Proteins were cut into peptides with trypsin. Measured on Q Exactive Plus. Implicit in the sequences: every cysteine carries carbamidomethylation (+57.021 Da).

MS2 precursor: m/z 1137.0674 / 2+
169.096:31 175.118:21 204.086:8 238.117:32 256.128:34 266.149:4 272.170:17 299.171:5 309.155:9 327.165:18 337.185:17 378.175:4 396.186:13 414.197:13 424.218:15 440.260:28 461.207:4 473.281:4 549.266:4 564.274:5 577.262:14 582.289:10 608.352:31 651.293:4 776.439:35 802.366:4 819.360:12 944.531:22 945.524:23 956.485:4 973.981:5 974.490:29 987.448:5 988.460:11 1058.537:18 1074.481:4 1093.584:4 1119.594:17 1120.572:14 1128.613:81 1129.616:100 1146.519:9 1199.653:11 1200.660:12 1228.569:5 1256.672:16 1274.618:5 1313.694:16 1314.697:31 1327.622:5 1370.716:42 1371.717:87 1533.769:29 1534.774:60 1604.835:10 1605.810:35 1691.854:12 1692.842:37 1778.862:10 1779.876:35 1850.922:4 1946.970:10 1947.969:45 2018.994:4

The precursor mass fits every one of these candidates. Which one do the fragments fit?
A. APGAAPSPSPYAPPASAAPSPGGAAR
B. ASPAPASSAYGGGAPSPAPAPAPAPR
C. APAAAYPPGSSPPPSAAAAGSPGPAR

B
The matched b and y ions number 2 for A, 21 for B and 3 for C.

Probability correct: 0.98
Labelled peaks: y1 (175.12) | y2 (272.17) | y4 (440.26) | y6 (608.35) | y8 (776.44) | y10 (944.53) | y12 (1128.61) | y13 (1199.65) | y14 (1256.67) | y15 (1313.69) | y16 (1370.72) | y17 (1533.77) | y19 (1691.85) | y20 (1778.86) | y22 (1946.97) | y22^2+ (973.98) | b3 (256.13) | b4 (327.17) | b5 (424.22) | b7 (582.29) | b13 (1074.48) | b3-H2O (238.12) | b4-H2O (309.16) | b7-H2O (564.27) | a4 (299.17) | int PA (169.10) | int PAP (266.15) | int PAPA (337.19) | int PASSA (414.20) | int PASSAY (577.26) | y12 isotope (1129.62) | y13 isotope (1200.66)